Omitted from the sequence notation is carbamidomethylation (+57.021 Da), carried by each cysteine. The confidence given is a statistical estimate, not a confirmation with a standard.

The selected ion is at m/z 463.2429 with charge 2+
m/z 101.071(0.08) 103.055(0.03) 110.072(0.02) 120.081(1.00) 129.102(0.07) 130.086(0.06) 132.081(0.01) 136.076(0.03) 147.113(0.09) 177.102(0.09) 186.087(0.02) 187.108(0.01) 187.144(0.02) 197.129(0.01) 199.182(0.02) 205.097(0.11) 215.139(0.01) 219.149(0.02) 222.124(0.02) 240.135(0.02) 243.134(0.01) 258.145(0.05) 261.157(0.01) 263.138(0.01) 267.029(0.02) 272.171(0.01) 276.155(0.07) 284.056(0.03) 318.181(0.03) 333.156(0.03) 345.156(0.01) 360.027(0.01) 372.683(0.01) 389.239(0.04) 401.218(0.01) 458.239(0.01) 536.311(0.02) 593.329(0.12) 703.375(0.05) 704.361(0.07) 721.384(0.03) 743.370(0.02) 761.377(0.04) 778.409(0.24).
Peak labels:
101.071 → imm Q
120.081 → imm F
129.102 → y1-H2O
130.086 → y1-NH3
147.113 → y1
177.102 → a2
186.087 → int GQ
205.097 → b2
215.139 → int LE-CO
243.134 → int LE
258.145 → y2-H2O
276.155 → y2
318.181 → int GFL
333.156 → b3
389.239 → y3
536.311 → y4
593.329 → y5
703.375 → y6-H2O
704.361 → y6-NH3
721.384 → y6
778.409 → y7
Leading candidate: FGQGFLEK 0.99
Modified residues: none
Calculated mass: 924.4705 Da
Explained intensity: 84%
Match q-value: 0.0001
Protein match: Uncharacterized protein wu:fc22b06 (wu:fc22b06, A0AC58IHX6)

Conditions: Material from Danio rerio was analysed. The study tests how loss of Opa1, the gene behind autosomal optic atrophy, affects mitochondrial proteins in vivo, using zebrafish opa1 crispant larvae. Heads of opa1 crispant and buffer-injected control larvae at about 123 hours post fertilisation were compared by label-free proteomics. Conditions of this sample: material: larval heads. The proteins underwent trypsin digestion. The mass spectrometer was Q Exactive. Fragment m/z values are singly charged equivalents where a charge could be assigned, and as recorded otherwise.